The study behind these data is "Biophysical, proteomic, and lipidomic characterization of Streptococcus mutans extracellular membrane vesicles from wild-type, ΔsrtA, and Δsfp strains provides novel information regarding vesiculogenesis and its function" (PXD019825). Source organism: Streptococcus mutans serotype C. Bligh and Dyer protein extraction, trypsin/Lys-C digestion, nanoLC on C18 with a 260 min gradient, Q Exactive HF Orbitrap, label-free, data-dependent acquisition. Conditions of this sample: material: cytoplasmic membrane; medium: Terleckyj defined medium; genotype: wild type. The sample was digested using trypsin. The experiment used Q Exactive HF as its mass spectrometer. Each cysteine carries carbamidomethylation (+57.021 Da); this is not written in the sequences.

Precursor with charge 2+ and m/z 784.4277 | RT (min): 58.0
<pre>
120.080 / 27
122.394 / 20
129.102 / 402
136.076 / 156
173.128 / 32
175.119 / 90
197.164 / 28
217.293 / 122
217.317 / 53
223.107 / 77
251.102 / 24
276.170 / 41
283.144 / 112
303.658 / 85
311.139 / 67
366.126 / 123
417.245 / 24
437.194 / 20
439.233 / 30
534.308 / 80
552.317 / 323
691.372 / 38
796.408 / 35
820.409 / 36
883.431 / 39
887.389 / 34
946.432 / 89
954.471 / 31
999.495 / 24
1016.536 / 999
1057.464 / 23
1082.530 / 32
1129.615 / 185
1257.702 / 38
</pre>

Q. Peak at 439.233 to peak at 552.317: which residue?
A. Here the gap is 113.084, a match for leucine or isoleucine (L/I) with its residue mass of 113.084.

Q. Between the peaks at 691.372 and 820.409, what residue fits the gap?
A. The separation is 129.037, consistent with glutamate (E) at residue mass 129.043.

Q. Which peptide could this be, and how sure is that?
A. YFKLPVESTQSLR
P(correct): 99%

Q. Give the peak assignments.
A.
120.080: imm F
136.076: imm Y
175.119: y1
276.170: int. FK
283.144: a2
311.139: b2
439.233: b3
534.308: b4-H2O
552.317: b4
691.372: y6
820.409: y7
1016.536: y9
1129.615: y10
1257.702: y11

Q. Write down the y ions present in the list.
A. y1, y6, y7, y9, y10 and y11.